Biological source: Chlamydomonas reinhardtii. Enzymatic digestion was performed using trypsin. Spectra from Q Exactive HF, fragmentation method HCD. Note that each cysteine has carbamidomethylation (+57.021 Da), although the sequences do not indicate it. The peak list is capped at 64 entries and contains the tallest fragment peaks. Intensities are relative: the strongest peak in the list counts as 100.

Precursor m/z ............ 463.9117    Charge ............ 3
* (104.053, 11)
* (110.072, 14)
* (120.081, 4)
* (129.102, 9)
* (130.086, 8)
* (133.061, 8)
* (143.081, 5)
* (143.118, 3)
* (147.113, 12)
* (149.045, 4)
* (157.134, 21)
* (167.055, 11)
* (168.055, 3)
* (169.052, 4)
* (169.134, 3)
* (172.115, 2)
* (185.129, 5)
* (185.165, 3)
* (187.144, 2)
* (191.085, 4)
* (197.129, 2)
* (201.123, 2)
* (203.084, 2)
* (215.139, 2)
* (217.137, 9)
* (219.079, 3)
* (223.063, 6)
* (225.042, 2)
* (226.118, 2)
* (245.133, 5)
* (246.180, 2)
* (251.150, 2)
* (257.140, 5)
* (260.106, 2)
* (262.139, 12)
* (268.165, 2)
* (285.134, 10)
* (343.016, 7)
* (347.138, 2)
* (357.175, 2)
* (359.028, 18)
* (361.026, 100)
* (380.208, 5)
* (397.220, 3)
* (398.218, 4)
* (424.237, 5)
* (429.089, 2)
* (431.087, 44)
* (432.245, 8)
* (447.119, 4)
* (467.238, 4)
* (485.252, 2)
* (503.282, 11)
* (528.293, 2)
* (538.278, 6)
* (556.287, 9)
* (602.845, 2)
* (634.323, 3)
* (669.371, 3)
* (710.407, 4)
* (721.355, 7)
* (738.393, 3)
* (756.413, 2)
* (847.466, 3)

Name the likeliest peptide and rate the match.
HFLSALSMAGIDK
Match confidence: almost certain, 99%

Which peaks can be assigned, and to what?
104.053 -> imm M, 110.072 -> imm H, 120.081 -> imm F, 129.102 -> y1-18, 130.086 -> y1-17, 147.113 -> y1, 257.140 -> a2, 260.106 -> int. MAG, 262.139 -> y2, 285.134 -> b2, 347.138 -> int. SMAG, 357.175 -> int. AGID, 380.208 -> b3-18, 398.218 -> b3, 432.245 -> y4, 467.238 -> b4-18, 485.252 -> b4, 503.282 -> y5, 528.293 -> a5, 538.278 -> b5-18, 556.287 -> b5, 634.323 -> y6, 669.371 -> b6, 721.355 -> y7, 738.393 -> b7-18

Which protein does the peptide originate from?
Uncharacterized protein (CHLRE_02g142126v5, A8JDK1), residues 44 to 56.

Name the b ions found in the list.
b2, b3, b4, b5 and b6.

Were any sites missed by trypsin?
No missed cleavages.